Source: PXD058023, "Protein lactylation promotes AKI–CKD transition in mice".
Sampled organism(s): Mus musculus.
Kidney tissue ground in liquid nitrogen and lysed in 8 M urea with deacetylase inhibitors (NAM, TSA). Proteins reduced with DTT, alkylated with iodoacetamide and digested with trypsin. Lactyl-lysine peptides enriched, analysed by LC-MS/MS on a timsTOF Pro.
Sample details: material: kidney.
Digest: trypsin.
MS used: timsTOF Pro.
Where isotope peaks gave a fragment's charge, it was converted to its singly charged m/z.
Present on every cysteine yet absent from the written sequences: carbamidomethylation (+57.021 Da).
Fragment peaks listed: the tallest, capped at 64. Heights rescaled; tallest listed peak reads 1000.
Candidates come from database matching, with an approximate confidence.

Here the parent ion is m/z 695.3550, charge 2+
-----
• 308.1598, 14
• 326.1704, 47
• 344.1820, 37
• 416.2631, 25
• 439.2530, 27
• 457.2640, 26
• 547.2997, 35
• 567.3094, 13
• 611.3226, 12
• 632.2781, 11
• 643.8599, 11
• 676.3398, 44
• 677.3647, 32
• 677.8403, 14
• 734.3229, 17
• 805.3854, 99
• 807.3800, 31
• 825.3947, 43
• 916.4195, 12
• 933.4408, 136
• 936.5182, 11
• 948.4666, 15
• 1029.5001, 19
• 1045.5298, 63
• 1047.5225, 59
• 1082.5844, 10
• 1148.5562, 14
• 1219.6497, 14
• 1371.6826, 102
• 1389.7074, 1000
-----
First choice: EK[hydroxyisobutyryl]LQEEMLQR, probable
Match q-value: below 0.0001; Species: Mus musculus; Stretches of unproven order: E1-K2, L8-R10
Marked peaks: b2-18 = 326.1704, b2 = 344.1820, y3 = 416.2631, b3-18 = 439.2530, b3 = 457.2640, y4 = 547.2997, b4-18 = 567.3094, y5 = 676.3398, y6 = 805.3854, b6-18 = 825.3947, y7-17 = 916.4195, y7 = 933.4408, y8-17 = 1029.5001, parent = 1389.7074